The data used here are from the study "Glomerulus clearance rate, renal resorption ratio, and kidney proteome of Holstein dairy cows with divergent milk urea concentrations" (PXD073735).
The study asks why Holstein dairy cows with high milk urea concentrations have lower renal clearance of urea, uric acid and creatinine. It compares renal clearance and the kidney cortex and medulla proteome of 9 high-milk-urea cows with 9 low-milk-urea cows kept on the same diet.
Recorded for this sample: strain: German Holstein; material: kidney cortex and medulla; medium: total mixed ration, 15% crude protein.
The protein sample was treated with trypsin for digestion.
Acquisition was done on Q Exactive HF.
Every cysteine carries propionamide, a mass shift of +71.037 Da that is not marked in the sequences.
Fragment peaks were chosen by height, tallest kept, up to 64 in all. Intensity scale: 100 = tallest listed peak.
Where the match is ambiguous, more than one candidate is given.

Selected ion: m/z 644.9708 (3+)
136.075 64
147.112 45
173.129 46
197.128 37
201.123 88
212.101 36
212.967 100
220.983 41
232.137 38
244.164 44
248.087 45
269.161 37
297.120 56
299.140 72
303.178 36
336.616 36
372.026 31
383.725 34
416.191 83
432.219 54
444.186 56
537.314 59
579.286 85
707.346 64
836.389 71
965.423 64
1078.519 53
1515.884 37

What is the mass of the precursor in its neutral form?
1931.891 Da, where the mass equals 3 times (m/z − 1.00728).

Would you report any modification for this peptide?
No, there is none to report.

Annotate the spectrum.
y5	579.286
a2	299.140
y7	836.389
y6	707.346
imm. Y	136.075
y8	965.423
y4	432.219
y9	1078.519
y2	232.137
y3	303.178

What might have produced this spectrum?
YYESLAQLEEQFEAGR
Confidence: 0.99
Other possibilities: none close

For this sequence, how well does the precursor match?
We calculate m/z 644.9707, so the error is +0.2 ppm.

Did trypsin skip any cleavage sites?
None.

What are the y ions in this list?
y2, y3, y4, y5, y6, y7, y8 and y9.

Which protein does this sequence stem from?
Amine oxidase [copper-containing] 3 (AOC3, Q9TTK6), residues 270 to 285.